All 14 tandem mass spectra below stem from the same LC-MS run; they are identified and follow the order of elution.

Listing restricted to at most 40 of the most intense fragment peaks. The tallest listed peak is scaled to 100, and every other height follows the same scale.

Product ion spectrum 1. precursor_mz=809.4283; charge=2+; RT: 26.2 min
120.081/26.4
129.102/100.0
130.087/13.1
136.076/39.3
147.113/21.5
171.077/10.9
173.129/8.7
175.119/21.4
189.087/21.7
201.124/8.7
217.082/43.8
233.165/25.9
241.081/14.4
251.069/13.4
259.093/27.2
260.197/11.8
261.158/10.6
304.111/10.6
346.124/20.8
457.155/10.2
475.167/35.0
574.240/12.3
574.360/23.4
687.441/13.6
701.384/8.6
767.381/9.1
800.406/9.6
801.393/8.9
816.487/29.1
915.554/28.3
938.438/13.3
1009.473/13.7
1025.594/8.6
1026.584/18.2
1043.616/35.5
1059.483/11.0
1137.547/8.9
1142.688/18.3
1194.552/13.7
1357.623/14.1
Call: SEEEVQVEIGKEIK picked at isotope +1 (prob. 0.99)
Formula: C69H117N17O27 | Intensity explained: 65%
Assignments: 129.102 -> y1-H2O | 217.082 -> b2 | 1043.616 -> y9 | 475.167 -> b4 | 816.487 -> y7 | 915.554 -> y8 | 259.093 -> internal-EE | 574.360 -> y5 | 189.087 -> a2 | 147.113 -> y1 | 346.124 -> b3 | 1142.688 -> y10 | 1026.584 -> y9-NH3 | 241.081 -> internal-EE-H2O | 687.441 -> y6 | 130.087 -> y1-NH3 | 574.240 -> b5 | 260.197 -> y2 | 457.155 -> b4-H2O | 800.406 -> precursor-NH3++ | 1025.594 -> y9-H2O

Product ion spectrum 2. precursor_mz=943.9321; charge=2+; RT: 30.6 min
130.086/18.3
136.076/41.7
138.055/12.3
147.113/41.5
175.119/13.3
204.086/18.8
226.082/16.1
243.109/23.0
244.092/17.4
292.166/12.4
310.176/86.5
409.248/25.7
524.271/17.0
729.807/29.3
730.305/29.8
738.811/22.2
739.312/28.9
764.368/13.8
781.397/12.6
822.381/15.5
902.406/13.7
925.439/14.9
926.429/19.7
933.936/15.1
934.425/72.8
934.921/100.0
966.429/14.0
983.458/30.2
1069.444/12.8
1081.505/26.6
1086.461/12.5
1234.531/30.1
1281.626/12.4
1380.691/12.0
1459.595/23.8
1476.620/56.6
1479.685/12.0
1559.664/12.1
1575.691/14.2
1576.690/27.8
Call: QNPDRGISDCFQDVYK picked at isotope +2 (prob. 0.90)
Assignments: 934.921 -> precursor-NH3++ isotope | 310.176 -> y2 | 934.425 -> precursor-NH3++ | 1476.620 -> b13 | 136.076 -> Imm-Y | 147.113 -> y1 | 983.458 -> b9 | 730.305 -> b13-NH3++ | 729.807 -> b13-H2O++ | 739.312 -> b13++ isotope | 1576.690 -> b14 isotope | 409.248 -> y3 | 1459.595 -> b13-NH3 | 243.109 -> b2 | 738.811 -> b13++ | 130.086 -> y1-NH3 | 244.092 -> internal-QD | 524.271 -> y4 | 226.082 -> b2-NH3 | 933.936 -> precursor-H2O++ | 1575.691 -> b14 | 966.429 -> b9-NH3 | 764.368 -> b7-NH3 | 902.406 -> y7 | 1069.444 -> b10-NH3 | 781.397 -> b7 | 1086.461 -> b10 | 292.166 -> y2-H2O

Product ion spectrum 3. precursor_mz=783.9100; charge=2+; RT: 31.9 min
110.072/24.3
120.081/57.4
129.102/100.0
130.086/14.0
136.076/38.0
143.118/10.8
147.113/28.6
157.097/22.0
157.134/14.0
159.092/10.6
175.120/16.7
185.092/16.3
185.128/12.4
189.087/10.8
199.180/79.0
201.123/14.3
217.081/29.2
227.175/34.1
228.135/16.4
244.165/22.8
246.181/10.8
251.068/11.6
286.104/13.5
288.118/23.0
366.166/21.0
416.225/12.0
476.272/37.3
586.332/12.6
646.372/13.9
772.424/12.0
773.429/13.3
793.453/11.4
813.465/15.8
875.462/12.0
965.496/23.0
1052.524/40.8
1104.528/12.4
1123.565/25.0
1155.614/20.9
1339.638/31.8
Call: LLSEASGDFAVTVEK picked at isotope +1 (prob. 0.98)
Formula: C69H112N16O25 | Intensity explained: 61% | Protein match: Very long-chain specific acyl-CoA dehydrogenase, mitochondrial (PMEA_00024334, A0AAU9XIG6)
Assignments: 129.102 -> y1-H2O | 199.180 -> a2 | 120.081 -> Imm-F | 1052.524 -> y10 | 476.272 -> y4 | 227.175 -> b2 | 1339.638 -> y13 | 217.081 -> internal-SE | 147.113 -> y1 | 1123.565 -> y11 | 965.496 -> y9 | 288.118 -> internal-SEA | 201.123 -> internal-LS | 130.086 -> y1-NH3 | 646.372 -> y6 | 793.453 -> y7 | 189.087 -> internal-SE-CO

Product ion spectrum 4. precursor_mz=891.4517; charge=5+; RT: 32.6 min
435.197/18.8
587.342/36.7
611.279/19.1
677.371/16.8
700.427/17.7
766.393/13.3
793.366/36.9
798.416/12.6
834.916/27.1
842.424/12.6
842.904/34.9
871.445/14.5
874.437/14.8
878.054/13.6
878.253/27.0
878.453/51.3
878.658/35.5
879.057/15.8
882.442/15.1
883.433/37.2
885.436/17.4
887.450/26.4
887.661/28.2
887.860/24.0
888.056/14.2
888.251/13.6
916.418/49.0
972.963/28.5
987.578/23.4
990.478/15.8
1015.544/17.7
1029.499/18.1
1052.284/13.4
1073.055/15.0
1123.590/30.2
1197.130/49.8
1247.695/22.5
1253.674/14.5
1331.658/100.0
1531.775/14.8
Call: VFDEKNGDRPESPNVM[+15.9949]IIFTDGGTHKSSKPYSTVLPTLEK picked at isotope +3 (prob. 0.90)
Formula: C196H309N51O65S | Intensity explained: 59% | Protein match: VWFA domain-containing protein (PMEA_00009234, A0AAU9WQ06)
Assignments: 878.453 -> precursor-CH4SO^5 2nd isotope | 1197.130 -> y22++ | 916.418 -> b16++ | 793.366 -> b14++ | 587.342 -> y5 | 878.658 -> precursor-CH4SO^5 3rd isotope | 842.904 -> b15++ | 1123.590 -> y21++ | 972.963 -> b17++ | 878.253 -> precursor-CH4SO^5 isotope | 887.450 -> precursor-NH3^5 | 987.578 -> y9 | 1247.695 -> y11 | 611.279 -> b16+++ | 1029.499 -> b18++ | 1015.544 -> y19++ | 700.427 -> y6 | 677.371 -> y19+++ | 1073.055 -> y20++ | 1253.674 -> y23++ | 878.054 -> precursor-CH4SO^5 | 798.416 -> y22+++

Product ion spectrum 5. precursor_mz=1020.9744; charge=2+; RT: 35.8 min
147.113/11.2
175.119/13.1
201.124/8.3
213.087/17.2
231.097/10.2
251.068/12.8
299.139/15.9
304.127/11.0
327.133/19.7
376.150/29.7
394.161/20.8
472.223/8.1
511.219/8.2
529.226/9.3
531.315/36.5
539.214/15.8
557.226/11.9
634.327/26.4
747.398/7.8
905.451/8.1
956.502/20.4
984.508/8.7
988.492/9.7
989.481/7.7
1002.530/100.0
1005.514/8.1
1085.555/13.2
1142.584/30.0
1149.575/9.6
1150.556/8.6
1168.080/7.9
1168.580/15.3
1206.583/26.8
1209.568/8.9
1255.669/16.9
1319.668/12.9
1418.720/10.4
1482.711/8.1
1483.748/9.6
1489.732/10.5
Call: ETYYYLGM[+15.9949]PGTICPTSVK picked at isotope +2 (prob. 0.90)
Assignments: 1002.530 -> y10 | 531.315 -> y5 | 1142.584 -> y12-CH4SO | 376.150 -> b3-H2O | 1206.583 -> y12 | 634.327 -> y6 | 394.161 -> b3 | 327.133 -> internal-YY | 213.087 -> b2-H2O | 1255.669 -> y13-CH4SO | 299.139 -> internal-YY-CO | 539.214 -> b4-H2O | 1319.668 -> y13 | 557.226 -> b4 | 147.113 -> y1 | 231.097 -> b2 | 1149.575 -> y11 | 529.226 -> a4 | 984.508 -> y10-H2O | 472.223 -> internal-PGTIC | 1482.711 -> y14 | 747.398 -> y7

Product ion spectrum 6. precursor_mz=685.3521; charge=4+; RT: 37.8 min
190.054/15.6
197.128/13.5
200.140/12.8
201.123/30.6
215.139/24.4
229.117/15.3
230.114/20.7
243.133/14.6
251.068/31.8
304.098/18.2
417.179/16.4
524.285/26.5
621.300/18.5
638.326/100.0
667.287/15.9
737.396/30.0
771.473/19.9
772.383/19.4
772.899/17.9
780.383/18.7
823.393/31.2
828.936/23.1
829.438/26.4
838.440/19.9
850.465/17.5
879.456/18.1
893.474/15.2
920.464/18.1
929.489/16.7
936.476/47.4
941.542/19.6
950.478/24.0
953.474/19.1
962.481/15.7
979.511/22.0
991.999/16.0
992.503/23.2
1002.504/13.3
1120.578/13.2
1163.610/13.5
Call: TQWHNITVFRPYLQDTVNSYVR picked at isotope +1 (prob. 0.99)
Formula: C125H185N35O35 | Intensity explained: 61%
Assignments: 638.326 -> y5 | 201.123 -> internal-TV | 737.396 -> y6 | 524.285 -> y4 | 829.438 -> b13++ isotope | 215.139 -> internal-IT | 950.478 -> b15++ | 992.503 -> b16-NH3++ | 828.936 -> b13++ | 979.511 -> y16++ | 230.114 -> b2 | 838.440 -> y7 | 772.383 -> b12++ | 953.474 -> y8 | 780.383 -> b6 | 621.300 -> y5-NH3 | 920.464 -> y15-NH3++ | 879.456 -> y14++ | 991.999 -> b16-H2O++ | 667.287 -> b5 | 962.481 -> b8-H2O | 197.128 -> internal-IT-H2O

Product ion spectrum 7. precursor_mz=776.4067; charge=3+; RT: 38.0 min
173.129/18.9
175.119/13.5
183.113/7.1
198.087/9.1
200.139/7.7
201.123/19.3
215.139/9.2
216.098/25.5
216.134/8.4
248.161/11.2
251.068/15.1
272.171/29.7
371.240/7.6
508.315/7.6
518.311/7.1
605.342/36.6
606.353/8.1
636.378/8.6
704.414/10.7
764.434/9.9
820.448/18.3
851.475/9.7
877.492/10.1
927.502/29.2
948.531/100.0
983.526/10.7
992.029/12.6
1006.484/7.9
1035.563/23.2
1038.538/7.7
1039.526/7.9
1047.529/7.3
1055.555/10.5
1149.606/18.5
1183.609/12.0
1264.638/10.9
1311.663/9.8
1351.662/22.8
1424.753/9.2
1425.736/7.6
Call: GASQETLSKLQQQYQQFLTK picked at isotope +1 (prob. 0.98)
Formula: C102H164N28O34 | Intensity explained: 32% | Protein match: Prefoldin subunit 6 (pdam_00010095, A0A3M6V2X9)
Assignments: 927.502 -> y7 | 216.098 -> b3 | 820.448 -> y13++ | 992.029 -> y16++ | 1183.609 -> y9 | 248.161 -> y2 | 983.526 -> y16-NH3++ | 1055.555 -> y8 | 764.434 -> y6 | 1311.663 -> y10 | 1424.753 -> y11 | 198.087 -> b3-H2O | 636.378 -> y5 | 1038.538 -> y8-NH3 | 508.315 -> y4 | 1047.529 -> y17-NH3++

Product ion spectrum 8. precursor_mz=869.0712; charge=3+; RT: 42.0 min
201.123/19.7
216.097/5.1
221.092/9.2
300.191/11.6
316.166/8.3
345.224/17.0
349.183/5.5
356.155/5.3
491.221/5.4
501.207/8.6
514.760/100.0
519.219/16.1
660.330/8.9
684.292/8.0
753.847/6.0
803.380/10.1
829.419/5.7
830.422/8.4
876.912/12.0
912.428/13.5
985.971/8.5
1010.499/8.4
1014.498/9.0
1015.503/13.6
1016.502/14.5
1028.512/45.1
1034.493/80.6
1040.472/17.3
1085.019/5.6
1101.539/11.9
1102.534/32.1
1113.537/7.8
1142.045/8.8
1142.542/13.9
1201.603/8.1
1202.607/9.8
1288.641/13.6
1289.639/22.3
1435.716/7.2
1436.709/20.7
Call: YGTGGTPFAFVEFSDPRDAEDAVR picked at isotope +1 (prob. 0.99)
Formula: C116H166N30O39 | Intensity explained: 61%
Assignments: 514.760 -> y9++ | 1034.493 -> y18++ | 1028.512 -> y9 | 345.224 -> y3 | 519.219 -> b6-H2O | 1142.542 -> y21++ isotope | 912.428 -> y16++ | 876.912 -> y15++ | 803.380 -> y14++ | 221.092 -> b2 | 660.330 -> y6 | 1142.045 -> y21++ | 985.971 -> y17++ | 1010.499 -> y9-H2O | 316.166 -> internal-PFA | 684.292 -> internal-PRDAED | 1113.537 -> y20++ | 753.847 -> y13++ | 1085.019 -> y19++ | 216.097 -> internal-GTG

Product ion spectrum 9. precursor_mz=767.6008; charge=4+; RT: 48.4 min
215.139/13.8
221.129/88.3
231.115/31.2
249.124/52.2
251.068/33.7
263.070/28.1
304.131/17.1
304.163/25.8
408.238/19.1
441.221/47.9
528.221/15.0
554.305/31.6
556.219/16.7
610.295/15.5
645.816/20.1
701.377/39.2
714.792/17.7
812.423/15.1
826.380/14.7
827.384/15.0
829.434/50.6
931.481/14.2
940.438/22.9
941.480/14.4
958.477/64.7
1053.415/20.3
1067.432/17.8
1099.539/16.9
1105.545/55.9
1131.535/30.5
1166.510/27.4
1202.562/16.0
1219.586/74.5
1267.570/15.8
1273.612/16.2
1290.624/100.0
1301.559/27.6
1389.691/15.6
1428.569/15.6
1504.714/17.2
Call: FTVDCTHPVEDGIM[+15.9949]DVANFEQFLHER picked at isotope +2 (prob. 0.90)
Protein match: Large ribosomal subunit protein eL22 (pdam_00024707, A0A3M6UBZ1)
Assignments: 1290.624 -> y10 | 221.129 -> a2 | 1219.586 -> y9 | 958.477 -> y7 | 1105.545 -> y8 | 249.124 -> b2 | 829.434 -> y6 | 441.221 -> y3 | 701.377 -> y5 | 554.305 -> y4 | 231.115 -> b2-H2O | 1131.535 -> y19++ | 263.070 -> internal-M[+15.9949]D | 1301.559 -> b12 | 304.163 -> y2 | 645.816 -> y10++ | 1504.714 -> y12 | 1202.562 -> y9-NH3 | 1389.691 -> y11 | 610.295 -> y9++ | 826.380 -> y13++

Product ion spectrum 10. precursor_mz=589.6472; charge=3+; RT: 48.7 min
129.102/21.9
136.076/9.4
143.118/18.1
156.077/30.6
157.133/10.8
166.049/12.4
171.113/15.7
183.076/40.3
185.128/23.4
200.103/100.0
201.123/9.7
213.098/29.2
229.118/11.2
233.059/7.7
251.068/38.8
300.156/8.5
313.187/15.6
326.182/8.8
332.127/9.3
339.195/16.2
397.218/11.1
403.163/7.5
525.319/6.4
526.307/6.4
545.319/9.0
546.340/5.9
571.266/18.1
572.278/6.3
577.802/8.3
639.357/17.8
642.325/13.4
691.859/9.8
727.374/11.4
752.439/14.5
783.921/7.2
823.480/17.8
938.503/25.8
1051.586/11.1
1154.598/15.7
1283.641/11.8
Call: AQIAVECLDALNKALGH picked at isotope +1 (prob. 0.90)
Assignments: 200.103 -> b2 | 183.076 -> b2-NH3 | 156.077 -> y1 | 213.098 -> y2 | 938.503 -> y9 | 185.128 -> internal-IA | 143.118 -> internal-AV-CO | 639.357 -> y6 | 823.480 -> y8 | 171.113 -> internal-AV | 1154.598 -> y11 | 313.187 -> b3 | 752.439 -> y7 | 642.325 -> y12++ | 1283.641 -> y12 | 727.374 -> y14++ | 229.118 -> internal-VE | 397.218 -> y4 | 1051.586 -> y10 | 157.133 -> internal-IA-CO | 691.859 -> y13++ | 201.123 -> internal-VE-CO | 332.127 -> internal-VEC | 326.182 -> y3 | 300.156 -> internal-AVE | 577.802 -> y11++ | 233.059 -> internal-EC | 403.163 -> internal-AVEC | 783.921 -> y15++ | 525.319 -> y5

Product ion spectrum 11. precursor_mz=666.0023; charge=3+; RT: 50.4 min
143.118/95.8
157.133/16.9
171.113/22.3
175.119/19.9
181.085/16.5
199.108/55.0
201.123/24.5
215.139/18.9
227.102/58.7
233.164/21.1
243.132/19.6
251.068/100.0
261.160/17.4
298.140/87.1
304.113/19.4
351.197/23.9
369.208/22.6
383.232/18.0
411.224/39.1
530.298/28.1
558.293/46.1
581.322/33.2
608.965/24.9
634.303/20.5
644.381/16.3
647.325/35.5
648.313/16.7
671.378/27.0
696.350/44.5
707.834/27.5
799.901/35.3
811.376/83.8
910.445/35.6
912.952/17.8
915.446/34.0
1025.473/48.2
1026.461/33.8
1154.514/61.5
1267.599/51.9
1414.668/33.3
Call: GIPEALFLEDVDDFMRK picked at isotope +1 (prob. 0.99)
Formula: C90H139N21O28S | Intensity explained: 68% | Protein match: Prefoldin subunit 3 (pdam_00007334, A0A3M6V1L1)
Assignments: 143.118 -> a2 | 298.140 -> internal-PEA | 811.376 -> y6 | 1154.514 -> y9 | 227.102 -> internal-PE | 199.108 -> internal-PE-CO | 1267.599 -> y10 | 1025.473 -> y8 | 558.293 -> internal-PEALF | 696.350 -> y5 | 411.224 -> internal-IPEA | 910.445 -> y7 | 799.901 -> y13++ | 1414.668 -> b13 | 707.834 -> y11++ | 671.378 -> internal-PEALFL | 608.965 -> y15+++ | 171.113 -> b2 | 233.164 -> internal-LF-CO | 634.303 -> y10++ | 243.132 -> internal-LE | 215.139 -> internal-LE-CO | 912.952 -> y15++ | 261.160 -> internal-LF

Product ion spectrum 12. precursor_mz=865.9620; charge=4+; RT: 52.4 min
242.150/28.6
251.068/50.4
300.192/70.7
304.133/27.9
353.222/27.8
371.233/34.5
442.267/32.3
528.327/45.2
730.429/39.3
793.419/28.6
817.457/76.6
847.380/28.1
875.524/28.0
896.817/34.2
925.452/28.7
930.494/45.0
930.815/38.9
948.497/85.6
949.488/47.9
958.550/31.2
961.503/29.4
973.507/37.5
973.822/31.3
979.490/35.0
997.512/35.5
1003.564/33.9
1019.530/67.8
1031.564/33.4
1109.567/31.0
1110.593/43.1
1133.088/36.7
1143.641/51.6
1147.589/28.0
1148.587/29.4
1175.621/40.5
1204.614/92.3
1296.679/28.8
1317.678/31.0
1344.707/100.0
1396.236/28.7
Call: SVLAAVETPIEEGLKIEAYQLGQAMSTTPGAKR picked at isotope +2 (prob. 0.98)
Formula: C151H252N40O50S | Intensity explained: 60%
Assignments: 1344.707 -> y25++ | 1204.614 -> y12 | 948.497 -> y9 | 817.457 -> y8 | 300.192 -> b3 | 1019.530 -> y10 | 528.327 -> y5 | 930.494 -> y26+++ | 1110.593 -> b11 | 730.429 -> y7 | 973.507 -> y27+++ | 371.233 -> b4 | 896.817 -> y25+++ | 442.267 -> b5 | 1317.678 -> y13 | 961.503 -> y18++ | 1148.587 -> y11 isotope | 1296.679 -> b13 | 242.150 -> internal-QL | 1147.589 -> y11 | 353.222 -> b4-H2O

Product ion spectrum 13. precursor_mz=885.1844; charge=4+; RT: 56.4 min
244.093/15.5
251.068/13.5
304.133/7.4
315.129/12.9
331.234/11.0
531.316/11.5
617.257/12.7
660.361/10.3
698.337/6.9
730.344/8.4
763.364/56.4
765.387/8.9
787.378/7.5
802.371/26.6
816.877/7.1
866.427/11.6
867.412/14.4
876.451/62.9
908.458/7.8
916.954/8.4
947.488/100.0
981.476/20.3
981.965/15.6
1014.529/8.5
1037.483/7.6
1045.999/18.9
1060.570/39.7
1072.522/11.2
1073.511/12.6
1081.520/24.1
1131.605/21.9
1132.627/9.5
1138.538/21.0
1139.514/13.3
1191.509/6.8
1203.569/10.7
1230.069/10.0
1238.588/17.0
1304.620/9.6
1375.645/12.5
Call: INEAEKEM[+15.9949]ETLAKESIEEANEAIALCEAELAK picked at isotope +2 (prob. 0.90)
Protein match: ATP synthase subunit d, mitochondrial (PMEA_00025873, A0AAU9W1Z4)
Assignments: 947.488 -> y9 | 876.451 -> y8 | 763.364 -> y7 | 1060.570 -> y10 | 802.371 -> b21+++ | 1081.520 -> b19++ | 1131.605 -> y11 | 1138.538 -> b20++ | 981.476 -> b17++ | 1045.999 -> b18++ | 1238.588 -> b22++ | 244.093 -> internal-NE | 315.129 -> internal-NEA | 1375.645 -> b12 | 531.316 -> y5 | 1072.522 -> b19-H2O++ | 331.234 -> y3 | 660.361 -> y6 | 1230.069 -> b22-NH3++ | 1304.620 -> b11 | 916.954 -> b16++ | 1037.483 -> b18-NH3++ | 1191.509 -> b10

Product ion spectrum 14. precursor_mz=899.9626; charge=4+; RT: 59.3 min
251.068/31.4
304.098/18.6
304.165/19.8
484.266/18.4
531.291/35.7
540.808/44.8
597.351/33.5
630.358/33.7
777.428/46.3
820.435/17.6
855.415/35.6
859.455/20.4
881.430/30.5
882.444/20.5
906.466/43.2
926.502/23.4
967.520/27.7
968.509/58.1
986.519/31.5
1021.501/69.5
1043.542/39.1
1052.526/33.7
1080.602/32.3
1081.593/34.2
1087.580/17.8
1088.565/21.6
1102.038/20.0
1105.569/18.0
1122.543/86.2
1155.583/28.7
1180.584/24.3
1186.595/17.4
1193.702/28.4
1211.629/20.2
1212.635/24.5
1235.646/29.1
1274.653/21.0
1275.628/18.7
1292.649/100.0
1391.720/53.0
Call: RKPDEIVELILDNCYSTNVVGLTDEFVNLER picked at isotope +3 (prob. 0.85)
Assignments: 1292.649 -> y11 | 1122.543 -> y9 | 1021.501 -> y8 | 1391.720 -> y12 | 777.428 -> y6 | 540.808 -> b9++ | 906.466 -> y7 | 531.291 -> y4 | 1052.526 -> b18++ | 630.358 -> y5 | 597.351 -> b10++ | 1080.602 -> b9 | 1235.646 -> y10 | 1193.702 -> b10 | 967.520 -> b8 | 1274.653 -> y11-H2O | 304.165 -> y2 | 1275.628 -> y11-NH3 | 484.266 -> b8++

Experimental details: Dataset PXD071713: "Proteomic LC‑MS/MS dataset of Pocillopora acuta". Species sampled: Pocillopora acuta. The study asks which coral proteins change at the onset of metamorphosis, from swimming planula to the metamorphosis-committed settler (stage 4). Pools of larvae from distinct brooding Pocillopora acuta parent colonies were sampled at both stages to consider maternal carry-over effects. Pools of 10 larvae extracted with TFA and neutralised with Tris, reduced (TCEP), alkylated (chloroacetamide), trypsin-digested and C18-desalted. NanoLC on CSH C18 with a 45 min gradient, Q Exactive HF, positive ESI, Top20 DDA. Conditions of this sample: material: whole larvae (pool of 10); time: planula larva. enzyme=trypsin. Data were collected with HCD fragmentation on Q Exactive HF.